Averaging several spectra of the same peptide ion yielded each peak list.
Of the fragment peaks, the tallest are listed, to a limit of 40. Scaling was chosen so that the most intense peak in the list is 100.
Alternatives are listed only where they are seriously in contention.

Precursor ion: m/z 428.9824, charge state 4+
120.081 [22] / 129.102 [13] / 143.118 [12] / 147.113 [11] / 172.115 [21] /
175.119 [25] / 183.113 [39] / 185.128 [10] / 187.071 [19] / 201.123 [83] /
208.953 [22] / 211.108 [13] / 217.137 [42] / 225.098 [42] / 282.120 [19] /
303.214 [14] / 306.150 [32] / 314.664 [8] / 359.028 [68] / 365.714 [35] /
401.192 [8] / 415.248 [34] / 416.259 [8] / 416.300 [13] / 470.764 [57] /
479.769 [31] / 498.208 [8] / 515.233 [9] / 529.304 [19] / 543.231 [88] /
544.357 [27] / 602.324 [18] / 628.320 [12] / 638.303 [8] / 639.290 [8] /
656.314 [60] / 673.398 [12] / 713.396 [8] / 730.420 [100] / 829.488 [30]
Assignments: 120.081 is immonium F, 129.102 is y1-H2O, 147.113 is y1, 187.071 is int. GE, 225.098 is b2, 282.120 is b3, 303.214 is y2, 365.714 is y6++, 415.248 is y7++, 416.300 is y3, 470.764 is y8-H2O++, 479.769 is y8++, 515.233 is a5, 529.304 is y9++, 543.231 is b5, 544.357 is y4, 628.320 is a6, 638.303 is b6-H2O, 639.290 is b6-NH3, 656.314 is b6, 673.398 is y5, 713.396 is y6-NH3, 730.420 is y6, 829.488 is y7
Candidate sequences:
1. SHGFNIVEVGEQIRK (prob. 99%)
Calculated mass: 1711.9006 Da; Explained intensity: 62%; Cleavages seen: 12 of 14; From protein: Ketol-acid reductoisomerase (NADP(+)) (ilvC, P05793); Position in protein: 131-145; Taxon: Escherichia coli; Order taken from the database: S1-H2, F4-N5

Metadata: Source species: Escherichia coli. Ions fragmented via HCD.